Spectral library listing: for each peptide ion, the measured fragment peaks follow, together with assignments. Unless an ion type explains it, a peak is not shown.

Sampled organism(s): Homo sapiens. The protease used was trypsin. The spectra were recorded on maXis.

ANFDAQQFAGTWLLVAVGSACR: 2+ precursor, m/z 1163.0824
436.200	2	y4
493.218	17	y5
519.219	2	b5
592.287	5	y6
630.246	2	b6-NH3
663.329	19	y7
762.388	4	y8
775.326	4	b7
875.471	6	y9
905.380	5	b8-NH3
922.409	5	b8
976.422	3	b9-NH3
988.562	2	y10
993.434	7	b9
1151.505	3	b11
1154.575	10	prec-NH3 2+
1332.713	12	y13
1450.689	3	b13
1550.824	7	y15
1644.829	3	b15-H2O
1678.880	3	y16
2325.145	100	prec
Estimated confidence: 0.99